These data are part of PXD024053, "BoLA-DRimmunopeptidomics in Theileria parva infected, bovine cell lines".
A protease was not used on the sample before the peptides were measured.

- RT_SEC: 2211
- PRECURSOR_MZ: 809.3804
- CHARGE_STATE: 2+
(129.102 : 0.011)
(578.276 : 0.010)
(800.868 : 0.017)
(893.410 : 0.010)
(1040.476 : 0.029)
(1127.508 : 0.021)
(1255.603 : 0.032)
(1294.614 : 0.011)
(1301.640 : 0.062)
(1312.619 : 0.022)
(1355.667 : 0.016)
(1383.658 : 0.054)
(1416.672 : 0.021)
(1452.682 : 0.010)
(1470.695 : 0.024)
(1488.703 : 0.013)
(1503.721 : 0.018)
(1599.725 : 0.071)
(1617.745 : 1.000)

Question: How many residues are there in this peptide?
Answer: Peptide length = 15 residues.

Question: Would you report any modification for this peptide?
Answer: No, nothing to report.

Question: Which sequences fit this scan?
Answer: NSDGSYRIFSKGASE
Match probability: 99%

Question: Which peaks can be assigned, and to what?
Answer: 578.276 is y6, 800.868 is p-NH3 2+, 893.410 is b8, 1040.476 is b9, 1127.508 is b10, 1255.603 is b11, 1294.614 is b12-H2O, 1301.640 is y12, 1312.619 is b12, 1355.667 is a13, 1383.658 is b13, 1416.672 is y13, 1452.682 is b14-H2O, 1470.695 is b14, 1617.745 is p

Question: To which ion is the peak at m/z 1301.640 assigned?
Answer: For m/z 1301.640, the assignment is y12: the last 12 residues (GSYRIFSKGASE), charge 1+.

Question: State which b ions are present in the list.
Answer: b8, b9, b10, b11, b12, b13 and b14.